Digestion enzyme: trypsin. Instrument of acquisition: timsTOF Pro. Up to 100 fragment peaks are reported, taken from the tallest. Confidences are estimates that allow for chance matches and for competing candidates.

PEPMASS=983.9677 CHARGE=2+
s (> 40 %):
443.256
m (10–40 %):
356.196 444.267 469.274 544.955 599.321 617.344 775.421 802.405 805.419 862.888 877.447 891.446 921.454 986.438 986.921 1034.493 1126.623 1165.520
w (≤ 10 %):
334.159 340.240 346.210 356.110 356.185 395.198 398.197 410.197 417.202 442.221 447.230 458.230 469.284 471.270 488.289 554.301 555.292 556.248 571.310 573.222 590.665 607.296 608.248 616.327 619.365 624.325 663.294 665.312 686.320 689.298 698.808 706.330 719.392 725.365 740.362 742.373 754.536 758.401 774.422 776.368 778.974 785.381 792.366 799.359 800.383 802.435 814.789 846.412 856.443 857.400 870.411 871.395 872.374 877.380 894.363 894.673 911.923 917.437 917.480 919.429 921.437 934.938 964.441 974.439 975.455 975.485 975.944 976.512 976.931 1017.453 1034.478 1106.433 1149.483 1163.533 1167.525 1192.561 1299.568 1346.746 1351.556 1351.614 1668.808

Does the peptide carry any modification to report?
Negative.

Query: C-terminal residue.
K, lysine.

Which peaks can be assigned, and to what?
346.210 -> y3 | 443.256 -> y4 | 571.310 -> y5 | 805.419 -> y7 | 1034.493 -> y9 | 1165.520 -> y10 | 1351.614 -> y11 | 870.411 -> y14++ | 356.196 -> b3 | 469.274 -> b4 | 802.435 -> b6 | 554.301 -> y5-NH3 | 1017.453 -> y9-NH3 | 599.321 -> b5-NH3 | 975.455 -> precursor-NH3++

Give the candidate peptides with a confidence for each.
VQQLFWMNDSFQPQAK - very strong, 99%

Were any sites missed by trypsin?
Missed sites: 0.

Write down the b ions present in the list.
b3, b4 and b6.

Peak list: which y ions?
y3, y4, y5, y7, y9, y10, y11 and y14.